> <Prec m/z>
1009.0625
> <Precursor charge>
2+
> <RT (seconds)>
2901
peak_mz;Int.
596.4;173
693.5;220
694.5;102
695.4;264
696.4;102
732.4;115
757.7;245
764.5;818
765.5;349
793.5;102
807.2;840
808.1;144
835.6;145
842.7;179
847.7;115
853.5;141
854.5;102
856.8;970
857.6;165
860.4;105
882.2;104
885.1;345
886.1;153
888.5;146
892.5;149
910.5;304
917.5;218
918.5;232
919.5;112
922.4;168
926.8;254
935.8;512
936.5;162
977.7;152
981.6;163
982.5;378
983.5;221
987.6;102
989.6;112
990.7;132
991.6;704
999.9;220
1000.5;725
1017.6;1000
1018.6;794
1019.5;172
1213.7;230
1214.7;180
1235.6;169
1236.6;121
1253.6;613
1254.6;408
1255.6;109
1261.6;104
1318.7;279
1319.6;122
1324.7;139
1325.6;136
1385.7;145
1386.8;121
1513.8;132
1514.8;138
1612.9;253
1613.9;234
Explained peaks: 1000.5 -> y(10) | 1253.6 -> y(13) | 1324.7 -> y(14) | 764.5 -> b(7) | 918.5 -> b(9) | 1017.6 -> b(10) | 1213.7 -> b(12) | 1385.7 -> b(14) | 1513.8 -> b(15) | 1612.9 -> b(16) | 807.2 -> b(16)(2+) | 856.8 -> b(17)(2+) | 885.1 -> b(18)(2+) | 935.8 -> b(19)(2+) | 1235.6 -> y(13)-18 | 989.6 -> a(10) | 693.5 -> b(6) or b(14)(2+) | 765.5 -> b(7) isotope | 919.5 -> b(9) isotope | 1018.6 -> b(10) isotope | 1214.7 -> b(12) isotope | 1254.6 -> y(13) isotope | 1325.6 -> y(14) isotope | 1386.8 -> b(14) isotope | 1514.8 -> b(15) isotope | 1613.9 -> b(16) isotope
Possible peptides:
1. VHPLVFAPGVPVTAQVVGTE	high, 99%
Modifications: none; Molecular formula: C94H149N23O26; Calculated mass: 2016.1044 Da; Matched intensity: 59%; Measured neutral mass: 2016.110 Da; Order not fixed by the main ion series: V1-F6, P8-G9, P11-V12, T13-A14

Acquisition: Sample conditions: run type: standard; material: synthetic tryptic peptide pool. The fragmentation method was CID, and the measurements were made on Orbitrap Fusion ETD. Fragment tolerance: 0.5 m/z. Origin: chemical peptide synthesis.